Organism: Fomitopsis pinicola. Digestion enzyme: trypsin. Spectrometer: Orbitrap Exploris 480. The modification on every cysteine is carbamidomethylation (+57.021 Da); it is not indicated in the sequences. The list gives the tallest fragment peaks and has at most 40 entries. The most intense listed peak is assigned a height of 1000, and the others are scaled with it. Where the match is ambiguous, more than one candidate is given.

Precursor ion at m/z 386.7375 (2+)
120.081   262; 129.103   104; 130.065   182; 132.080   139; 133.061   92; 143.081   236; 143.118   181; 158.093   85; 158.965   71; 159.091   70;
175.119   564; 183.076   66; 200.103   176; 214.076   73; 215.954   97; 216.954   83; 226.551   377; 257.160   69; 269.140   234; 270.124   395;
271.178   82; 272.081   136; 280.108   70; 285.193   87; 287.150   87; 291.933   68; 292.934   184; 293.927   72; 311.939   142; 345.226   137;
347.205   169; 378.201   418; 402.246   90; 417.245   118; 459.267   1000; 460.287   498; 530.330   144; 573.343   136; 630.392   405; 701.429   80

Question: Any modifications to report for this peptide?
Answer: Nope.

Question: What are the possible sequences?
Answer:
1. AAGILATR: 99%

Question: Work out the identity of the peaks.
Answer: b_2 143.081, y_1-NH3 158.093, y_1 175.119, b_3 200.103, y_3 347.205, y_4 460.287, y_6 630.392, y_7 701.429

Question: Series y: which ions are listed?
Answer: y1, y3, y4, y6 and y7.

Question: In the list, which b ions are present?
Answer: b2 and b3.

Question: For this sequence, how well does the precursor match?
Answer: The calculated m/z equals 386.7374; accordingly, the error equals +0.2 ppm.